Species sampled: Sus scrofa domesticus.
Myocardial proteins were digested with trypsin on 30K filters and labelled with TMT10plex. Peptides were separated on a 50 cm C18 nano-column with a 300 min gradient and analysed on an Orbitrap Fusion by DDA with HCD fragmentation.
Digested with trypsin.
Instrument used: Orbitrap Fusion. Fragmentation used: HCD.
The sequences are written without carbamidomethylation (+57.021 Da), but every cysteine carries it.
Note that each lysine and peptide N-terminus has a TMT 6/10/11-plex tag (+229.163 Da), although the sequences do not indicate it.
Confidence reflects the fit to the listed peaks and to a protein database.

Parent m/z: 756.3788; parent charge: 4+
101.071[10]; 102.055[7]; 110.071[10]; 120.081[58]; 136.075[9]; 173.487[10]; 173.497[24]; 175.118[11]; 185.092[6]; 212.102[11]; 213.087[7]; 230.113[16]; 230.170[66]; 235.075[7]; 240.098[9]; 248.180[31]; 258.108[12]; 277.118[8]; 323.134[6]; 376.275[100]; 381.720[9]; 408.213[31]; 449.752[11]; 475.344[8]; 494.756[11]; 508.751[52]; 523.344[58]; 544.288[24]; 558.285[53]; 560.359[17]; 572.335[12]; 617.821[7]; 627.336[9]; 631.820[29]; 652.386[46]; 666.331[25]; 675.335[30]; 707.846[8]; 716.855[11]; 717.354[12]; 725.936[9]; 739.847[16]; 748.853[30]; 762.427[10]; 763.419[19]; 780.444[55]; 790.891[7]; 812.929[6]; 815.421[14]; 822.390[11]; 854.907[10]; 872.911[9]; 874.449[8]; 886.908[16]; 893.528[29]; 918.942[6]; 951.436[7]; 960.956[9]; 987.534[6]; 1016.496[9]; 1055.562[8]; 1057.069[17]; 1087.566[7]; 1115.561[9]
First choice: RADGAN[+0.9840]SNVFSM[+15.9949]FEQTQIQEFK 0.95
Intensity explained: 72%; Organism: Sus scrofa; Residues whose order the peaks leave open: R1-D3, G4-N6, S7-N8, Q15-Q17
Labelled peaks:
y(1): 376.275
whole tag: 230.170
y(2): 523.344
imm F: 120.081
y(4): 780.444
b(9)++: 558.285
b(8)++: 508.751
y(3): 652.386
b(6)++: 408.213
b(11)++: 675.335
b(12)++: 748.853
b(10)++: 631.820
y(5): 893.528
b(11)-H2O++: 666.331
y(4)-NH3: 763.419
b(14)++: 886.908
b(12)-H2O++: 739.847
int. QT: 230.113
b(6): 815.421
int. EQ: 258.108
b(3): 572.335
b(13)++: 822.390
int. QT-H2O: 212.102
imm Q: 101.071
y(4)-H2O: 762.427
b(8): 1016.496
y(4)-H2O++: 381.720
int. EQ-H2O: 240.098
b(9): 1115.561
int. FE: 277.118
imm E: 102.055
a(9): 1087.566
int. SM[+15.9949]: 235.075